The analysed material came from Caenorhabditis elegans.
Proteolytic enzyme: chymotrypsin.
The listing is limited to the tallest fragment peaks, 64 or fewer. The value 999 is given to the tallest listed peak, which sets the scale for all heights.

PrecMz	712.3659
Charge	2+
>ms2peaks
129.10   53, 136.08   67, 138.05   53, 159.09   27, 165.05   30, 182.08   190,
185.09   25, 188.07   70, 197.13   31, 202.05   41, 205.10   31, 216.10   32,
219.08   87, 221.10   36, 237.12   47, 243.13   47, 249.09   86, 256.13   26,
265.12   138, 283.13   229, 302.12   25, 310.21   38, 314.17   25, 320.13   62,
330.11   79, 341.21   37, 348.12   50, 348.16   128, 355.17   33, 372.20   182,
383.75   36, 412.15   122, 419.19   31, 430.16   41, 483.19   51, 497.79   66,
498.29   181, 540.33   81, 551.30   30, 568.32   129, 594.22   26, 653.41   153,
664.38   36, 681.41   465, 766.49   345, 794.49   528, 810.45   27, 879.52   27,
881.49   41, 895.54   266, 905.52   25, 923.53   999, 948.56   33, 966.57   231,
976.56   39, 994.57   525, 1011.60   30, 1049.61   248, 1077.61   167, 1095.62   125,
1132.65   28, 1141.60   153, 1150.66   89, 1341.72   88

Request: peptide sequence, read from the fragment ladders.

Taking the precursor at m/z 712.3659 with its charge of 2+, we get a neutral mass of 1422.717 Da.

y ions: C-terminus first, starting mass water plus a proton (19.018):
y1 182.08: +163.06 = Y
y2 283.13: +101.05 = T
y3 430.16: +147.03 = M(+15.99)
Remaining mass between the last y ion and MH+: 993.56 = a gap of unknown composition

Stepping through the b ions from the N-terminus, beginning from a proton (1.007):
b2 216.10: +215.09 = maybe N + T, or Q + S; order not shown
b3 372.20: +156.10 = R
b5 568.32: +196.12 = maybe P + V; order not shown
b6 681.41: +113.09 = L/I
b7 794.49: +113.08 = L/I
b8 923.53: +129.04 = E
b9 994.57: +71.04 = A
b10 1141.60: +147.03 = M(+15.99)
Last b -> MH+ - H2O (whole peptide): 264.11 = maybe T + Y; order not shown

These singly charged ions give only part of the sequence: [215.09 Da]R[196.12 Da]LLEAM[Oxidation]TY. L stands for leucine or isoleucine, which have the same mass.

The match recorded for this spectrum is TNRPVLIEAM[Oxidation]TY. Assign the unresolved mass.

215.09: TN, 215.091 by calculation
196.12: PV, 196.121 by calculation
The peptide's calculated mass is 1422.718 Da.

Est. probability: 99%
Identified fragments:
923.53	b8
794.49	b7
994.57	b9
681.41	b6
766.49	a7
895.54	a8
966.57	a9
283.13	y2
182.08	y1
372.20	b3
1077.61	b10-CH4SO
653.41	a6
1141.60	b10
265.12	y2-H2O
568.32	b5
412.15	y3-H2O
219.08	int AM[Oxidation]
249.09	int M[Oxidation]T
540.33	a5
330.11	int EAM[Oxidation]-H2O
136.08	Y immonium
497.79	b9++
320.13	int AM[Oxidation]T
483.19	y4-H2O
348.12	int EAM[Oxidation]
243.13	int IE
430.16	y3
976.56	b9-H2O
310.21	int PVL
341.21	b6++
664.38	b6-NH3
221.10	int M[Oxidation]T-CO
355.17	b3-NH3
216.10	b2
197.13	int PV
551.30	b5-NH3
905.52	b8-H2O
314.17	int IEA
302.12	int AM[Oxidation]T-H2O